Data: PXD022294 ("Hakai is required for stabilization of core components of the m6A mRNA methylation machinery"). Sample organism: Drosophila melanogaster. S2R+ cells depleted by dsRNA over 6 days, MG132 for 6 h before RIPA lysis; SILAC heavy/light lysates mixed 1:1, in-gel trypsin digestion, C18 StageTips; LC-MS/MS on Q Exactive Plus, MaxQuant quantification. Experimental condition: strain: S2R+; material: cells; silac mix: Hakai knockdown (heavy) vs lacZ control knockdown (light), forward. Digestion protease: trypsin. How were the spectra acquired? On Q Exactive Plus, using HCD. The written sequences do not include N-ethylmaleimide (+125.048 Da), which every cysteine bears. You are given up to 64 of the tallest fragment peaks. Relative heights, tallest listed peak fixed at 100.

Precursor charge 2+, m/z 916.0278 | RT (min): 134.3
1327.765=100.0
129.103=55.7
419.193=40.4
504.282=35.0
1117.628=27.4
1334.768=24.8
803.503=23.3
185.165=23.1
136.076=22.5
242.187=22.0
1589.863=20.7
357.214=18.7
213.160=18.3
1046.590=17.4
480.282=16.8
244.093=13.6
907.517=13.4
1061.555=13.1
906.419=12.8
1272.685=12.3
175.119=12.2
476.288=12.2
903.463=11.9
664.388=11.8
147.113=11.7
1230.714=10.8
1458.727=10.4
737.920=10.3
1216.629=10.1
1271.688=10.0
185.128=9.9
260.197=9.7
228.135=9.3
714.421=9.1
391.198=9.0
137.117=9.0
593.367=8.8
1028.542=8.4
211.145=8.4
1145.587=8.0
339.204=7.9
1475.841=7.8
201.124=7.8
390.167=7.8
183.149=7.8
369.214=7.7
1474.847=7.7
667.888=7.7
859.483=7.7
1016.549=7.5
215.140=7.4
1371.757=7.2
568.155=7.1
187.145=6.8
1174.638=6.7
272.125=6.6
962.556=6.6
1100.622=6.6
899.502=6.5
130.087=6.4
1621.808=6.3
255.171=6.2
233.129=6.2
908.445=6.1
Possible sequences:
* LKDFPIANEPILGYLK	99%
Molecular formula: C88H139N19O23
Calculated monoisotopic mass: 1830.0291 Da
Bond coverage: 13 of 15
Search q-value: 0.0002
Species: Drosophila melanogaster
Precursor neutral mass: 1830.041 Da
Annotated peaks: 129.10 is y1-H2O, 130.09 is y1-NH3, 136.08 is Y immonium, 147.11 is y1, 183.15 is internal-PI-CO, 185.13 is internal-IA, 211.15 is internal-PI, 242.19 is b2, 244.09 is internal-NE, 260.20 is y2, 339.20 is b3-H2O, 357.21 is b3, 391.20 is internal-KDF, 476.29 is a4, 480.28 is y4, 504.28 is b4, 593.37 is y5, 664.39 is y12^2+, 714.42 is b6, 737.92 is y13^2+, 803.50 is y7, 859.48 is y15^2+, 899.50 is b8, 907.52 is parent-NH3^2+, 1028.54 is b9, 1046.59 is y9, 1117.63 is y10, 1230.71 is y11, 1327.77 is y12, 1474.85 is y13, 1475.84 is y13 iso1, 1589.86 is y14